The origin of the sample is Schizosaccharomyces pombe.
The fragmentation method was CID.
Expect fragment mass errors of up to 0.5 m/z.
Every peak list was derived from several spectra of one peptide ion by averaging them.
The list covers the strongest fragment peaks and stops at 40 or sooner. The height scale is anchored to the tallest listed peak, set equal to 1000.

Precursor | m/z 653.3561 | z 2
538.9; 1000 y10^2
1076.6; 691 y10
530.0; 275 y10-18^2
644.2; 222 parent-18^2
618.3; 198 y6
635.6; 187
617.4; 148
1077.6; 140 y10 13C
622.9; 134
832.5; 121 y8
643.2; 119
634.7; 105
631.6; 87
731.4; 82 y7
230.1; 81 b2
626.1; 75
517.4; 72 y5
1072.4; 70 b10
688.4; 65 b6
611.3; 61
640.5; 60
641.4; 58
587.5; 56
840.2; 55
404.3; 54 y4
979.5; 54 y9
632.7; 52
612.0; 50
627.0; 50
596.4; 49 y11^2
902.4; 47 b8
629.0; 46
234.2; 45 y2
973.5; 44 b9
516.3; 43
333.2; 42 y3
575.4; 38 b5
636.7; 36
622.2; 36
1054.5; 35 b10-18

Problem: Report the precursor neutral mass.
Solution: (m/z − 1.00728) × 2 = 1304.698 Da.

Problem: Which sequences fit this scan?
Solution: NDPFTLTIAVSK
Est. probability: 99%

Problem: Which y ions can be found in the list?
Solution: y2, y3, y4, y5, y6, y7, y8, y9, y10 and y11.

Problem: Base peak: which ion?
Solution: m/z 538.9 = y10^2; the last 10 residues (PFTLTIAVSK), charge 2+.

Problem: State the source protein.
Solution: Glucosidase 2 subunit alpha (gls2, Q9US55), residues 807 to 818.